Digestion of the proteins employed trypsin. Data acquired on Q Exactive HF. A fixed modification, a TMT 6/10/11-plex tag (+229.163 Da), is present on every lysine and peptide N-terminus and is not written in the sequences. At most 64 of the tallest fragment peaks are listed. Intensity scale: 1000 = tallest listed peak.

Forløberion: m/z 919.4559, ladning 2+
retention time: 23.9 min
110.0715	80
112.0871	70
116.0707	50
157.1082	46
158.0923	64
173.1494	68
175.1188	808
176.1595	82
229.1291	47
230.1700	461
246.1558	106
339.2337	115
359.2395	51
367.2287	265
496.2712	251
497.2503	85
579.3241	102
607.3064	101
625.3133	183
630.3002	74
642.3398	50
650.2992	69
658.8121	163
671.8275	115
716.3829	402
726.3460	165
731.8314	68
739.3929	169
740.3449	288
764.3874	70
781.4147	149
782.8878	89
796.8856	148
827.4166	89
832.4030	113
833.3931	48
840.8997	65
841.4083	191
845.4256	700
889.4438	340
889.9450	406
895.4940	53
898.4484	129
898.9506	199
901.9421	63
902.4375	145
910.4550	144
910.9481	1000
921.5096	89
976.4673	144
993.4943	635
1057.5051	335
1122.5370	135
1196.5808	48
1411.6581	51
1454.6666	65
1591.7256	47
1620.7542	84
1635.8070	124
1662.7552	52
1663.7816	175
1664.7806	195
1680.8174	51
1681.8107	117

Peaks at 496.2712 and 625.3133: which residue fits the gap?
The two peaks differ by 129.0421; this matches glutamate (E), residue mass 129.0426.

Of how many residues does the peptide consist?
It has 13 residues.

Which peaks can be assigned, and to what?
175.1188: y1 +R
246.1558: y2 +A
359.2395: y3 +I
579.3241: y5 +GY
716.3829: y6 +H
845.4256: y7 +E
1057.5051: y9 +PD
607.3064: y10++ +R
671.8275: y11++ +E
367.2287: b1 +H
496.2712: b2 +E
625.3133: b3 +E
781.4147: b4 +R
993.4943: b6 +PD
497.2503: b6++
1122.5370: b7 +E
630.3002: b8++ +H
658.8121: b9++ +G
740.3449: b10++ +Y
796.8856: b11++ +I
832.4030: b12++ +A
157.1082: y1-H2O
158.0923: y1-NH3
229.1291: y2-NH3
827.4166: y7-H2O
1196.5808: y10-NH3
1454.6666: y12-NH3
764.3874: b4-NH3
976.4673: b6-NH3
650.2992: b9-NH3++
731.8314: b10-NH3++
339.2337: a1
910.4550: precursor-H2O++
910.9481: precursor-NH3++
110.0715: H immonium
112.0871: R-NH3 immonium
230.1700: intact tag

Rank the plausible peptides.
#1 HEERPDEHGYIAR (0.99)

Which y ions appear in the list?
y1, y2, y3, y5, y6, y7, y9, y10 and y11.

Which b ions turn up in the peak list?
b1, b2, b3, b4, b6, b7, b8, b9, b10, b11 and b12.

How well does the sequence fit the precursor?
The calculated m/z comes out at 919.4608, for an error of -5.3 ppm.